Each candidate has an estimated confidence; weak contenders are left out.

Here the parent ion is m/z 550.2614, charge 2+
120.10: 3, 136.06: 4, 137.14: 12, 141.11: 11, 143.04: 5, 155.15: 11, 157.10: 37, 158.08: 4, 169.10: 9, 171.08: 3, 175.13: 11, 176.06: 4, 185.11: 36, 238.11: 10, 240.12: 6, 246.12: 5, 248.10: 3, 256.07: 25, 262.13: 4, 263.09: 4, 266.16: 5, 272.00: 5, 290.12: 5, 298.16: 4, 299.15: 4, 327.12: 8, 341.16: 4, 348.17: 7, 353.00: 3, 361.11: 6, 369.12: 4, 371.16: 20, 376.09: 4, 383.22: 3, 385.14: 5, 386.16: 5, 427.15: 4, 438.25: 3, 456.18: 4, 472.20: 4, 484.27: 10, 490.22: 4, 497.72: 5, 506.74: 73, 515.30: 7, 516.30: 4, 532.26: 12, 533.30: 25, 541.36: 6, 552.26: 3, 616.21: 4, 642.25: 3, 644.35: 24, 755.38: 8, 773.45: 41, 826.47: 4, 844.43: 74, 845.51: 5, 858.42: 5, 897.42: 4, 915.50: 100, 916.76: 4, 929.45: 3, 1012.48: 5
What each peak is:
mz,ion
137.14,y(1)-H2O
155.15,y(1)
157.10,a(2)
185.11,b(2)
238.11,b(3)-H2O
256.07,b(3)
266.16,y(2)-H2O
299.15,a(4)
327.12,b(4)
371.16,y(3)
438.25,b(5)-H2O
456.18,b(5)
484.27,y(4)
506.74,y(9)^2
541.36,precursor-H2O^2
616.21,b(6)
644.35,y(5)
755.38,y(6)-H2O
773.45,y(6)
826.47,y(7)-H2O
844.43,y(7)
845.51,y(7) iso1
897.42,y(8)-H2O
915.50,y(8)
1012.48,y(9)
Putative IDs:
1) SPAAEC(+57.02)LSEK(+8.01), 99%
PTMs: carbamidomethylation on C6 and a heavy SILAC label on K10
Precursor mass error: -2.2 ppm
Intensity explained: 71%
Bonds covered: 8 of 9
Organism: Homo sapiens
Observed mass: 1098.508 Da
Order not shown by the fragments: S8-E9

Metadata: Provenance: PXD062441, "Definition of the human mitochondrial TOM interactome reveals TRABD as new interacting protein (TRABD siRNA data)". The sample derives from Homo sapiens. Digest: trypsin. MS instrument: Orbitrap Ascend | fragmentation: HCD. The fragment scans are low resolution (about ±0.5 m/z).